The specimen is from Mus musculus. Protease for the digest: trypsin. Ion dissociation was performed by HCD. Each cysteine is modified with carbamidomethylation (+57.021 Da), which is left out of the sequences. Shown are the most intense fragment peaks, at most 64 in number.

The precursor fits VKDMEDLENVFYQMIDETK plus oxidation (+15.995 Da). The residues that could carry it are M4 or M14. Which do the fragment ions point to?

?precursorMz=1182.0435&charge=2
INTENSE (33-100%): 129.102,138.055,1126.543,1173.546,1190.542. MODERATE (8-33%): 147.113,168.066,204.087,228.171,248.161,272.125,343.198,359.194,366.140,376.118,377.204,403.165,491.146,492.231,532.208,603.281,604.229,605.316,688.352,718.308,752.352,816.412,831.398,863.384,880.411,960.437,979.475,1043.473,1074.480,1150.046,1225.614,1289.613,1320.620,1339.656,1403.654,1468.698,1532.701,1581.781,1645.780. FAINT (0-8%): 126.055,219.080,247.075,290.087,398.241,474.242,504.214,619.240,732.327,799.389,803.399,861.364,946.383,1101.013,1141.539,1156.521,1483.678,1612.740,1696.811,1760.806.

Result: site M14, VKDMEDLENVFYQM[Oxidation]IDETK. Placement on M14 fits b6+ at 718.308, y8+ at 1043.473 and y9+ at 1190.542; placement on M4 does not.

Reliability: firm
Ions assigned: 147.113 is y1+; 248.161 is y2+; 377.204 is y3+; 492.231 is y4+; 605.316 is y5+; 752.352 is y6+; 880.411 is y7+; 1043.473 is y8+; 1190.542 is y9+; 1289.613 is y10+; 1403.654 is y11+; 1532.701 is y12+; 1645.780 is y13+; 1760.806 is y14+; 228.171 is b2+; 343.198 is b3+; 474.242 is b4+; 603.281 is b5+; 718.308 is b6+; 831.398 is b7+; 960.437 is b8+; 1074.480 is b9+; 1173.546 is b10+; 1320.620 is b11+; 1483.678 is b12+; 129.102 is y1-H2O+; 359.194 is y3-H2O+; 688.352 is y6-CH4SO+; 816.412 is y7-CH4SO+; 863.384 is y7-NH3+; 979.475 is y8-CH4SO+; 1126.543 is y9-CH4SO+; 1225.614 is y10-CH4SO+; 1339.656 is y11-CH4SO+; 1468.698 is y12-CH4SO+; 1581.781 is y13-CH4SO+; 1696.811 is y14-CH4SO+; 1156.521 is b10-NH3+; 803.399 is a7+; 1150.046 is p-CH4SO++; 219.080 is int(DM-CO); 247.075 is int(DM); 376.118 is int(DME); 491.146 is int(DMED); 504.214 is int(KDME)